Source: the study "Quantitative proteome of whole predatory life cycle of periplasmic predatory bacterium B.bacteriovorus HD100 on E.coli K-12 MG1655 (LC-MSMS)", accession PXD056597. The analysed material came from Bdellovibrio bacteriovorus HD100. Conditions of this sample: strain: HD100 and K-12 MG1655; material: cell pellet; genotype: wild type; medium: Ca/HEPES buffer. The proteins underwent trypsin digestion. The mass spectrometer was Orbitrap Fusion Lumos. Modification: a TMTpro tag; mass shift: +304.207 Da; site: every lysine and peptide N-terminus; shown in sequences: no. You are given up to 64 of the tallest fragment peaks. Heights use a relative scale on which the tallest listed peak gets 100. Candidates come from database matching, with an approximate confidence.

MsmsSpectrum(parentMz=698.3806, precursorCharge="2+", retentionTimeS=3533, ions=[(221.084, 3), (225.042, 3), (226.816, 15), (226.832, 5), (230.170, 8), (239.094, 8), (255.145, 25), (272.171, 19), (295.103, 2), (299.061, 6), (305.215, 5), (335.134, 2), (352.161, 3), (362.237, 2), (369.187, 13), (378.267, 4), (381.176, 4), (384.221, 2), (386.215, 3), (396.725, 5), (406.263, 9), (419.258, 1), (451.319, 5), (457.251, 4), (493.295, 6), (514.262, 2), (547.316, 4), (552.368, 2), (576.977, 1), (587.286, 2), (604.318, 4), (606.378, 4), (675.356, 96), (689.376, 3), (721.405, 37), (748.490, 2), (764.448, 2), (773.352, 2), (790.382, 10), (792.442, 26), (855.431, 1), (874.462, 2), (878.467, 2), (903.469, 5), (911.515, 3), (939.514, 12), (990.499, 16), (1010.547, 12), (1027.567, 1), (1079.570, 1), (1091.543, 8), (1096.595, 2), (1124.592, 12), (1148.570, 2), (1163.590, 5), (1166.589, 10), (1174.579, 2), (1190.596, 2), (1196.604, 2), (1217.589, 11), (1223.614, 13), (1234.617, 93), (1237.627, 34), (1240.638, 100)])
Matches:
* TSLDAFANPR - 99%
Mods: only the fixed ones
Chemical formula: C55[13C]7H99N15[15N]2O19
Calculated monoisotopic mass: 1394.7479 Da
Precursor neutral mass: 1394.747 Da
Order not fixed by the main ion series: P9-R10
What each peak is:
y2-NH3: 255.145
y2: 272.171
whole tag: 305.215
y3-NH3: 369.187
a1: 378.267
y3: 386.215
b1: 406.263
y4: 457.251
b2: 493.295
y5: 604.318
b3: 606.378
y6: 675.356
prec-H2O++: 689.376
b4: 721.405
a5: 764.448
y7-NH3: 773.352
y7: 790.382
b5: 792.442
y8: 903.469
a6: 911.515
b6: 939.514
y9: 990.499
b7: 1010.547
a8: 1096.595
b8: 1124.592